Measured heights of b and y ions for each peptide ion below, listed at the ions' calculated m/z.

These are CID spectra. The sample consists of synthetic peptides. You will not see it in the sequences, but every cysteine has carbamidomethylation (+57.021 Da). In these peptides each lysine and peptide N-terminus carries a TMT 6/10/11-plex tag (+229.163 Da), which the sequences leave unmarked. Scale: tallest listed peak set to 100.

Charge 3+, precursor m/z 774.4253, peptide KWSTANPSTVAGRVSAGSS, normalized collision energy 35
[294.22 3] b1++
[387.26 5] b2++
[408.17 2] y5
[430.77 10] b3++
[445.74 2] y10++
[481.30 20] b4++
[496.26 1] y11++
[507.24 4] y6
[516.82 31] b5++
[539.78 1] y12++
[573.84 100] b6++
[587.43 9] b1
[588.30 9] y13++
[622.36 14] b7++
[645.33 2] y14++
[663.34 4] y7
[665.88 22] b8++
[680.84 2] y15++
[716.40 21] b9++
[720.36 29] y8
[731.37 6] y16++
[765.94 3] b10++
[791.40 40] y9
[801.46 17] b11++
[829.97 3] b12++
[860.54 3] b3
[867.92 2] y18++
[890.47 27] y10
[908.02 8] b13++
[957.55 7] b14++
[961.59 6] b4
[991.52 32] y11
[1001.07 9] b15++
[1032.62 11] b5
[1036.59 8] b16++
[1065.10 11] b17++
[1078.55 15] y12
[1108.61 3] b18++
[1146.67 27] b6
[1175.60 53] y13
[1289.64 8] y14
[1360.68 4] y15
[1461.73 2] y16
[1548.76 1] y17

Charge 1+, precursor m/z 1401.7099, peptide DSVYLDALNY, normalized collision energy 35
[432.23 4] b2
[531.30 9] b3
[694.36 22] b4
[807.45 22] b5
[922.47 100] b6
[993.51 60] b7
[1106.59 62] b8
[1220.64 46] b9

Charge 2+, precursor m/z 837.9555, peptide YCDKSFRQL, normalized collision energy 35
[393.23 7] b1
[416.26 2] y3
[504.31 43] y6++
[513.28 2] b4++
[553.26 5] b2
[556.79 2] b5++
[561.83 3] y7++
[563.33 5] y4
[630.33 3] b6++
[641.84 4] y8++
[650.36 7] y5
[668.29 100] b3
[708.38 45] b7++
[772.41 47] b8++
[1007.62 92] y6
[1025.55 4] b4
[1112.58 3] b5
[1122.65 3] y7
[1259.65 3] b6
[1282.68 8] y8